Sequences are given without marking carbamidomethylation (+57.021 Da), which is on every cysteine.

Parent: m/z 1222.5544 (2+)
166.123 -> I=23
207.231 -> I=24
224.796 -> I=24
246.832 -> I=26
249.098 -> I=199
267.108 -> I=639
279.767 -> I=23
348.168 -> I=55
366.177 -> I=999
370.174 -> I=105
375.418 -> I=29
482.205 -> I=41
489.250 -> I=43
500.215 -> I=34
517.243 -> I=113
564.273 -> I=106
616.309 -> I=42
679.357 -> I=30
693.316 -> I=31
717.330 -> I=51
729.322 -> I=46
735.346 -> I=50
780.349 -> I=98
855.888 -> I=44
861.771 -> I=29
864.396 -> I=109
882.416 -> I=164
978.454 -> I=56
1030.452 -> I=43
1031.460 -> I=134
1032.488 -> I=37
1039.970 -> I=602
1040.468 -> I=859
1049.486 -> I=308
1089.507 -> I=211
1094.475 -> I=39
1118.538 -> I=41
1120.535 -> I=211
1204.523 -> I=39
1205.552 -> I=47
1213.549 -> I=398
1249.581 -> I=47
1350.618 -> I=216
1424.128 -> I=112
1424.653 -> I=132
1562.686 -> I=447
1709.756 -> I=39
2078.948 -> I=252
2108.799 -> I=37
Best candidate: EHVPSGQFPDTEAPATSETSNSR (0.99)
Mods: none
Intensity explained: 87%
Bonds covered: 11 of 22
Organism: Homo sapiens
Residues the ladder does not order: E1-H2, P4-Q7, P9-D10, P14-T16, T19-R23
Identified fragments: y5 = 564.273, y6 +E = 693.316, y7 +S = 780.349, y10 +PAT = 1049.486, y11 +A = 1120.535, y12 +E = 1249.581, y13 +T = 1350.618, y15 +PD = 1562.686, y16 +F = 1709.756, y20 = 2078.948, y20^2+ = 1039.970, y21^2+ +V = 1089.507, b2 +EH = 267.108, b3 +V = 366.177, b7 = 735.346, b8 +F = 882.416, b10 +PD = 1094.475, y10-18 = 1031.460, b2-18 = 249.098, b3-18 = 348.168, b7-18 = 717.330, b8-18 = 864.396, precursor-18^2+ = 1213.549, int PSGQ = 370.174, int PSGQF = 517.243, y20^2+ isotope = 1040.468

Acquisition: Species of origin: Homo sapiens. The digest was prepared with trypsin. The technique used to fragment the peptides was HCD.